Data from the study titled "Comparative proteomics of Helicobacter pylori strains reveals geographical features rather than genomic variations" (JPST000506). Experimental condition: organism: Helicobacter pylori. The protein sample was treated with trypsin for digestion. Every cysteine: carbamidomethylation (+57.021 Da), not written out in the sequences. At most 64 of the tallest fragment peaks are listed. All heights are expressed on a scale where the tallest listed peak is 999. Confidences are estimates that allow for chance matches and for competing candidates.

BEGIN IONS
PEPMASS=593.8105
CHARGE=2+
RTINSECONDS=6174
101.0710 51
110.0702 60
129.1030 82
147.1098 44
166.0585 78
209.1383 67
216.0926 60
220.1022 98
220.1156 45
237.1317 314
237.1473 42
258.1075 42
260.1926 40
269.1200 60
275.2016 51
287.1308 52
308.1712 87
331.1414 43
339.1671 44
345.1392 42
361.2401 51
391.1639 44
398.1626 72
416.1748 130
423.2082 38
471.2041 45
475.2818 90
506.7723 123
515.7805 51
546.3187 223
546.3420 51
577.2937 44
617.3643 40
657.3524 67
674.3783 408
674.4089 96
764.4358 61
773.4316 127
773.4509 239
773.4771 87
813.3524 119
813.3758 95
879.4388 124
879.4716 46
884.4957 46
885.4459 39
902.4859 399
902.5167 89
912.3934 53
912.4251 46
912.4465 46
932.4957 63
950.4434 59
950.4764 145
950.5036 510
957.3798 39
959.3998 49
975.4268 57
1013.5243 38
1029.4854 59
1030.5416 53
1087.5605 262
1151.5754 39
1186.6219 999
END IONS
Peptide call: VHADFENVKK
Estimated confidence: very high, 99%
Mods: none | Molecular formula: C53H83N15O16 | Calculated monoisotopic mass: 1185.6142 Da | Error: -6.5 ppm | Share of listed intensity explained: 41% | Bonds covered: 7 of 9 | From protein: Protein GrpE (grpE, P55970) | Species: Helicobacter pylori | Precursor neutral mass: 1185.606 Da | Stretches of unproven order: E6-N7
Matched peaks: 110.0702 [imm H] | 129.1030 [y1-H2O] | 209.1383 [a2] | 237.1317 [b2] | 308.1712 [b3] | 391.1639 [int(FEN)] | 471.2041 [int(HADF)] | 617.3643 [y5] | 764.4358 [y6] | 813.3524 [b7] | 879.4716 [y7] | 912.4251 [b8] | 932.4957 [y8-H2O] | 950.5036 [y8] | 1087.5605 [y9] | 1186.6219 [precursor]